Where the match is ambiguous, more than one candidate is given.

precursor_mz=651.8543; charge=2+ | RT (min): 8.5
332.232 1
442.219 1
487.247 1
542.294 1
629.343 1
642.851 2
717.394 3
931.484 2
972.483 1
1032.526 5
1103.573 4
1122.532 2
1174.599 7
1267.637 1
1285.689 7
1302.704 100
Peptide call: KAATDVENAAK[Carbamidomethyl]K
Probability: 0.70
Runners-up: KAATDVENAAKK[Carbamidomethyl] (prob. 0.05)
Labelled peaks for the first candidate:
1302.70: p
1174.60: y11
1032.53: y9
1103.57: y10
717.39: y6
931.48: y8
642.85: p-H2O(2+)
487.25: b5
332.23: y2
442.22: b9-NH3(2+)

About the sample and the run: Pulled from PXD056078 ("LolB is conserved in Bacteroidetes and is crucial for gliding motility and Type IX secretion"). Sample: Flavobacterium johnsoniae. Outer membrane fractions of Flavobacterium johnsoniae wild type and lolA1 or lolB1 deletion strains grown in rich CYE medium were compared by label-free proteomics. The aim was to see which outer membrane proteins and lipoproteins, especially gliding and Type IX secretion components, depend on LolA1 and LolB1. Protein cleavage by trypsin. The peptides were measured on timsTOF Pro.